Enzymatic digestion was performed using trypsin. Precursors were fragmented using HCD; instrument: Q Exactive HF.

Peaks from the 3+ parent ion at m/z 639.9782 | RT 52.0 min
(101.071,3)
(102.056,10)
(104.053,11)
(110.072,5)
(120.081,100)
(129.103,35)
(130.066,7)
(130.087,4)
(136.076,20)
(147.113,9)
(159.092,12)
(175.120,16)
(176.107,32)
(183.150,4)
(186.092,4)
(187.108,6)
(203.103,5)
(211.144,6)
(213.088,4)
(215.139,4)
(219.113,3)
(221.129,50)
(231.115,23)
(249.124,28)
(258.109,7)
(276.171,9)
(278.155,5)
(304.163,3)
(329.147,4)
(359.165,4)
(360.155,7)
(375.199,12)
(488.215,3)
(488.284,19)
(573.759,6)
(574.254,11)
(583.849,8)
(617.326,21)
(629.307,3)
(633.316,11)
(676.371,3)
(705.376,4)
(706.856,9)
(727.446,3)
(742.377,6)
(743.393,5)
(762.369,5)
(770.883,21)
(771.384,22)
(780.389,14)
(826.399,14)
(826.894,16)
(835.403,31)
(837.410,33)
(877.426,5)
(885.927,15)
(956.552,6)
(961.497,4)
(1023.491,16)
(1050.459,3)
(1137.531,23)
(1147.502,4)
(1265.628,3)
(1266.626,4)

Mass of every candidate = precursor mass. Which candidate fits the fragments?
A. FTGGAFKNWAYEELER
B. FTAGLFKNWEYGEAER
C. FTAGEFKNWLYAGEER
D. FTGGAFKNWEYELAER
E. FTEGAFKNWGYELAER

Choose E, FTEGAFKNWGYELAER. Count of matched b and y ions: 5 for A, 7 for B, 12 for C, 9 for D and 17 for E.

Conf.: very high, 99%
Annotated peaks: 175.120 = y1 +R; 304.163 = y2 +E; 375.199 = y3 +A; 488.284 = y4 +L; 617.326 = y5 +E; 780.389 = y6 +Y; 837.410 = y7 +G; 1023.491 = y8 +W; 1137.531 = y9 +N; 1265.628 = y10 +K; 633.316 = y10++; 706.856 = y11++ +F; 742.377 = y12++ +A; 770.883 = y13++ +G; 835.403 = y14++ +E; 885.927 = y15++ +T; 249.124 = b2 +FT; 826.399 = y14-H2O++; 826.894 = y14-NH3++; 231.115 = b2-H2O; 360.155 = b3-H2O; 488.215 = b5-H2O; 877.426 = b8-H2O; 221.129 = a2; 219.113 = int AF; 258.109 = int EGA; 276.171 = int FK; 102.056 = imm(E); 120.081 = imm(F); 136.076 = imm(Y); 159.092 = imm(W); 771.384 = y13++ isotope; 1266.626 = y10 isotope